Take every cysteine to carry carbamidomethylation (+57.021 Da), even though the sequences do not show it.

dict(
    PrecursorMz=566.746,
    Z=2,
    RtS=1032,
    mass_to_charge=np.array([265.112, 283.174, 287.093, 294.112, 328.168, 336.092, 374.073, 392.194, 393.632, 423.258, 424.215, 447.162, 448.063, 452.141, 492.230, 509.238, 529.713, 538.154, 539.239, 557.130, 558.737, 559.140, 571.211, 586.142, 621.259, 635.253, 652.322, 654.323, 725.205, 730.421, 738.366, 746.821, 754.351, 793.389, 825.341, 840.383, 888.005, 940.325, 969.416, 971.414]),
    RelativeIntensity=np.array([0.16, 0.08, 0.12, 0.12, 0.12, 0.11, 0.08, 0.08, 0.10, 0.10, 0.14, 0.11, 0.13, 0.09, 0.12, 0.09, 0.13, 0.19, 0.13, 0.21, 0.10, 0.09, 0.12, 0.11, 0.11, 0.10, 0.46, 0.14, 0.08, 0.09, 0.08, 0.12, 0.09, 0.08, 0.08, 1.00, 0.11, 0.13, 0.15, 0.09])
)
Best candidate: YEGMIDNYK
Est. probability: 0.99
Mods: none
Calculated mass: 1131.4907 Da
Share of listed intensity explained: 35%
Bond coverage: 5 of 8
Ion assignments:
a2: 265.112
y3: 424.215
y4: 539.239
y5: 652.322
y7: 840.383
y8: 969.416

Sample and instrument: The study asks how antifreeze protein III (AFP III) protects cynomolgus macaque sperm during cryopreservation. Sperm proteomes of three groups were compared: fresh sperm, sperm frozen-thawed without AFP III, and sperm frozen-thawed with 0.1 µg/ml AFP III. Sample conditions: organism: Macaca fascicularis; material: sperm. The sample was digested using trypsin. Spectra from timsTOF Pro.